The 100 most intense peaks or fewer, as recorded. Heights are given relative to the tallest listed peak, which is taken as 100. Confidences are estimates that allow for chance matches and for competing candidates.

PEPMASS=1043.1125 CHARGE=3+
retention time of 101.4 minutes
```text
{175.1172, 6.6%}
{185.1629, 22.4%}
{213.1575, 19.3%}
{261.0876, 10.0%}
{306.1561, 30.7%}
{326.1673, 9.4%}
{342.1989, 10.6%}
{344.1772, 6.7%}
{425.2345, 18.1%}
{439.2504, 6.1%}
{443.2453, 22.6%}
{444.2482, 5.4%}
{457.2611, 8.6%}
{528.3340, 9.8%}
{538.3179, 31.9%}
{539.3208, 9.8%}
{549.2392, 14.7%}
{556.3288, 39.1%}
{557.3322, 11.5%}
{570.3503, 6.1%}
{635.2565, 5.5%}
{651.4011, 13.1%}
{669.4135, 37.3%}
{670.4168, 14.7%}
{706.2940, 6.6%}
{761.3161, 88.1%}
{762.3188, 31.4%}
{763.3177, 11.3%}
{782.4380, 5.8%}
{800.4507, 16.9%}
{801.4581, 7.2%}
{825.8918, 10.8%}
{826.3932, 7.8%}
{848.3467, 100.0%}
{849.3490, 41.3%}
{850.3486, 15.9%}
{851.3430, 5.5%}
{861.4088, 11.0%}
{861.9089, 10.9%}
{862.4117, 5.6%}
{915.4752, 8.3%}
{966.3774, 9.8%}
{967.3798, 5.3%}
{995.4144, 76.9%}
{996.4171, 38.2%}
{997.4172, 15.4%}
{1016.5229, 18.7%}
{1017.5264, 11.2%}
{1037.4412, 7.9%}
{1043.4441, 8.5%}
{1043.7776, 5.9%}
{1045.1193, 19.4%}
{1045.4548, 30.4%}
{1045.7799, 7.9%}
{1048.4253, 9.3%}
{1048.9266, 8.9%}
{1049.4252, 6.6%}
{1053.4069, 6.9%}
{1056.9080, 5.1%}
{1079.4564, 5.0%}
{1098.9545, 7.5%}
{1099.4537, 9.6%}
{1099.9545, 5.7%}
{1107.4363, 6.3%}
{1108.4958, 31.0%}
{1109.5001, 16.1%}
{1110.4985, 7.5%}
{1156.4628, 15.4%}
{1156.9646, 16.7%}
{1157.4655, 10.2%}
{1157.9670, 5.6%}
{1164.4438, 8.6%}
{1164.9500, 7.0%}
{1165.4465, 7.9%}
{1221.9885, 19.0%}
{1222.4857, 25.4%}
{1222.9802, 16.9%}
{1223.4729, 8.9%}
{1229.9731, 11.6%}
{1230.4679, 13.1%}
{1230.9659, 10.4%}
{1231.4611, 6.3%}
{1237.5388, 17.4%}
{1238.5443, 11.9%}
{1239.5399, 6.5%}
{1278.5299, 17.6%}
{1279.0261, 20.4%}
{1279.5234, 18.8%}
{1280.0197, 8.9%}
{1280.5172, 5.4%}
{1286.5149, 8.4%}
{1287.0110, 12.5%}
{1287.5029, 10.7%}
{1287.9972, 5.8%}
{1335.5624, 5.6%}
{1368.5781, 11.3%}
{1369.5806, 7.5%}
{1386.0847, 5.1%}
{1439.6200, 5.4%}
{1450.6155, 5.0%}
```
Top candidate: VIETLLMDTPSSYEAAMELFSPDQDMR, carrying a calcium ion in place of two protons (+37.947 Da) at an undetermined site 0.90
Precursor neutral mass: 3126.316 Da
Fragment matches: [(175.1172, "y_1"), (306.1561, "y_2"), (549.2392, "y_4"), (761.3161, "y_6"), (848.3467, "y_7"), (995.4144, "y_8"), (1108.4958, "y_9"), (1237.5388, "y_10"), (1368.5781, "y_11"), (1439.6200, "y_12"), (1164.4438, "y_20^2+"), (1229.9731, "y_21^2+"), (1286.5149, "y_22^2+"), (213.1575, "b_2"), (342.1989, "b_3"), (443.2453, "b_4"), (556.3288, "b_5"), (669.4135, "b_6"), (800.4507, "b_7"), (915.4752, "b_8"), (1016.5229, "b_9"), (425.2345, "b_4-H2O"), (538.3179, "b_5-H2O"), (651.4011, "b_6-H2O"), (782.4380, "b_7-H2O"), (185.1629, "a_2"), (528.3340, "a_5"), (1037.4412, "prec-NH3^3+"), (261.0876, "int. ME"), (326.1673, "int. IET-H2O"), (344.1772, "int. IET"), (457.2611, "int. IETL"), (444.2482, "b_4 M+1"), (539.3208, "b_5-H2O M+1"), (557.3322, "b_5 M+1"), (670.4168, "b_6 M+1"), (762.3188, "y_6 M+1"), (763.3177, "y_6 M+2"), (801.4581, "b_7 M+1"), (849.3490, "y_7 M+1"), (850.3486, "y_7 M+2"), (996.4171, "y_8 M+1"), (997.4172, "y_8 M+2"), (1017.5264, "b_9 M+1"), (1109.5001, "y_9 M+1"), (1110.4985, "y_9 M+2"), (1164.9500, "y_20^2+ M+1"), (1165.4465, "y_20^2+ M+2"), (1230.4679, "y_21^2+ M+1"), (1230.9659, "y_21^2+ M+2"), (1231.4611, "y_21^2+ M+3"), (1238.5443, "y_10 M+1"), (1239.5399, "y_10 M+2"), (1287.0110, "y_22^2+ M+1"), (1287.5029, "y_22^2+ M+2"), (1287.9972, "y_22^2+ M+3"), (1369.5806, "y_11 M+1")]

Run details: The sample is from Homo sapiens. Sample details: material: tracheal aspirate; clinical group: intubated premature infant with lung injury. Enzymatic digestion was performed using trypsin. Precursors were fragmented using HCD; instrument: Q Exactive.